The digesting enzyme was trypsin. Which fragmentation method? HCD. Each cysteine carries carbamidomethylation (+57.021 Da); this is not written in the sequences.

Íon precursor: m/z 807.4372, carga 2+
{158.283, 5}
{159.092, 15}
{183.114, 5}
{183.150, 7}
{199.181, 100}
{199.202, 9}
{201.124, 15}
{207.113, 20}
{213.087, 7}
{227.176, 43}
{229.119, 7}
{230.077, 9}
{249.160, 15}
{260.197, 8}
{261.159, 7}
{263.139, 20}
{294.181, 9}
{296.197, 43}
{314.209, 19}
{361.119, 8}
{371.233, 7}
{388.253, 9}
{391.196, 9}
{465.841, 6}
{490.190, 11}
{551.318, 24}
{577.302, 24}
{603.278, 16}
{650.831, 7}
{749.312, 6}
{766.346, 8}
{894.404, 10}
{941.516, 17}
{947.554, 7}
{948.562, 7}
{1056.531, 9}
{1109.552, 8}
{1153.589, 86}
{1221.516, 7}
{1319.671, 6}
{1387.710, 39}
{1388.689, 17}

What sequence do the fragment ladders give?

A precursor at m/z 807.4372 with charge 2+ means a neutral mass of 1612.860 Da.

y series, C-terminal end first, starting from the mass of water plus a proton (19.018):
y2 260.197: +241.179 = a gap (could be K + L/I, in either order)
y3 388.253: +128.056 = Q
y4 551.318: +163.065 = Y
y 941.516: +390.198 = a gap (residues unknown)
y 1056.531: +115.015 = D
y 1153.589: +97.058 = P
Remainder from the last y ion to MH+: 460.28 = a gap (residues unknown)

We read the b series from the N-terminus, starting from a proton (1.007):
b2 227.176: +226.169 = a mass that would fit L/I + L/I
b3 314.209: +87.033 = S

The complement of y 1153.589 lies 147.08 from b 314.209: F

These singly charged ions give only part of the sequence: [gap 226.169]SFPD[gap 390.198]YQ[gap 241.179].

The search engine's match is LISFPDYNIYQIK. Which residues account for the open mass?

LI accounts for the 226.169 gap (calc. 226.168).
YNI accounts for the 390.198 gap (calc. 390.190).
IK accounts for the 241.179 gap (calc. 241.179).
Calculated mass 1612.850 Da; observed 1612.860 Da.

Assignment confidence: very strong
Assigned peaks: y2+ (260.197), y3+ (388.253), y4+ (551.318), y7+ (941.516), y8+ (1056.531), y9+ (1153.589), y9++ (577.302), y10++ (650.831), y11+ (1387.710), b2+ (227.176), b3+ (314.209), y3-NH3+ (371.233), b3-H2O+ (296.197), a2+ (199.181), internal IS-H2O (183.114), internal IS (201.124), internal PD (213.087), internal YNI (391.196), internal PDYN (490.190), internal PDYNI (603.278), internal PDYNIY (766.346)